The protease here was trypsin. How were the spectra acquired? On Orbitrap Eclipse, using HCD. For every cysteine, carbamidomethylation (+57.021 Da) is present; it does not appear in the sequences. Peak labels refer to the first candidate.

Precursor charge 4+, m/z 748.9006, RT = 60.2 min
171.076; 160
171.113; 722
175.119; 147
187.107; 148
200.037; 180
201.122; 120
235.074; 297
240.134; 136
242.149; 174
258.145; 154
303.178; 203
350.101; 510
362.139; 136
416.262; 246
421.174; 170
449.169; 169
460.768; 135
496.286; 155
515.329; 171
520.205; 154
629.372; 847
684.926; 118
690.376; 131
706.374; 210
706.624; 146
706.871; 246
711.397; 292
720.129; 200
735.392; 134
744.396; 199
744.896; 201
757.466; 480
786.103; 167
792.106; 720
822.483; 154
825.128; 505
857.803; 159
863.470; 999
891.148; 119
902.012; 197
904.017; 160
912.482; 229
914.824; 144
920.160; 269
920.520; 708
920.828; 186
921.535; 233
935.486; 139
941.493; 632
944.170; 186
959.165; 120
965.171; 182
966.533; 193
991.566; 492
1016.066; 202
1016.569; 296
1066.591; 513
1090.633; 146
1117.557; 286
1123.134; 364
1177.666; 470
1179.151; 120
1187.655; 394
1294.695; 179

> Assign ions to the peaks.
* 175.119 = y(1)
* 303.178 = y(3)
* 416.262 = y(4)
* 515.329 = y(5)
* 629.372 = y(6)
* 757.466 = y(7)
* 920.520 = y(8)
* 460.768 = y(8)^2
* 991.566 = y(9)
* 496.286 = y(9)^2
* 1090.633 = y(10)
* 1177.666 = y(11)
* 902.012 = y(16)^2
* 966.533 = y(17)^2
* 1016.066 = y(18)^2
* 1066.591 = y(19)^2
* 711.397 = y(19)^3
* 1123.134 = y(20)^2
* 1187.655 = y(21)^2
* 792.106 = y(21)^3
* 825.128 = y(22)^3
* 1294.695 = y(23)^2
* 863.470 = y(23)^3
* 912.482 = y(24)^3
* 941.493 = y(25)^3
* 706.374 = y(25)^4
* 965.171 = y(26)^3
* 171.113 = b(2)
* 258.145 = b(3)
* 520.205 = b(5)
* 1179.151 = y(21)-NH3^2
* 240.134 = b(3)-H2O
* 744.396 = parent-H2O^4
* 187.107 = int. SV
* 201.122 = int. TV
* 235.074 = int. SM(ox)
* 242.149 = int. IGA
* 350.101 = int. SM(ox)D
* 362.139 = int. M(ox)DV
* 449.169 = int. SM(ox)DV
* 706.624 = y(25)^4 13C
* 706.871 = y(25)^4 13C2
* 1016.569 = y(18)^2 13C

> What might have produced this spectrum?
VASM(ox)DVELTVEERNLLSVAYKNVIGAR
Probability correct: 0.99